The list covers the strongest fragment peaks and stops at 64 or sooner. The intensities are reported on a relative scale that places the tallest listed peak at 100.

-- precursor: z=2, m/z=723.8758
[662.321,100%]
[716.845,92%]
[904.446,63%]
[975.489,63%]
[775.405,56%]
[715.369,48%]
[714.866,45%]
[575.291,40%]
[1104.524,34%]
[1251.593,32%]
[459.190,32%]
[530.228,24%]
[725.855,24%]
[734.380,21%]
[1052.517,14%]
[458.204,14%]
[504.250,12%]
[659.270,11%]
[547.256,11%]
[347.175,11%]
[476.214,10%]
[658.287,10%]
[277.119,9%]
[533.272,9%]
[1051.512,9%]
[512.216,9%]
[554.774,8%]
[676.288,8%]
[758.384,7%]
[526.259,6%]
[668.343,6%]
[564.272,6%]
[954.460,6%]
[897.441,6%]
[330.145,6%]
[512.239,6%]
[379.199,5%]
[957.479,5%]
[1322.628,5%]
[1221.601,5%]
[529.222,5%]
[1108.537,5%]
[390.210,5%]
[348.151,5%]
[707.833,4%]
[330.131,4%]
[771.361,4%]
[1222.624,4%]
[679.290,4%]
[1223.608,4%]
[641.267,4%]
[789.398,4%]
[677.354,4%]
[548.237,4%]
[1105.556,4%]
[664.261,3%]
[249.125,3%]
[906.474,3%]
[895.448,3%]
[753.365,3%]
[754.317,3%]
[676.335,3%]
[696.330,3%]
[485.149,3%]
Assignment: QPLGPGYGISQSSR
Certainty: 98%
Peptide ends: one end was not made by the enzyme
Order not fixed by the main ion series: Q1-L3, S10-R14
Peak annotations: 379.199 -> b4-NH3, 526.259 -> y10++, 533.272 -> b6-NH3, 554.774 -> y11++, 564.272 -> y5, 677.354 -> y6, 696.330 -> b7-NH3, 714.866 -> parent-H2O++, 715.369 -> parent-H2O++ M+1, 734.380 -> y7, 753.365 -> b8-NH3, 897.441 -> y8, 954.460 -> y9, 1051.512 -> y10, 1108.537 -> y11

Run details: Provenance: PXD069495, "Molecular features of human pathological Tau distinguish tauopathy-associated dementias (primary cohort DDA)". The sample derives from Homo sapiens. Recorded for this sample: material: cerebral cortex; clinical group: Alzheimer disease; extract: sarkosyl-insoluble fraction. Proteolysis was carried out with trypsin. Note that the instrument was timsTOF Pro.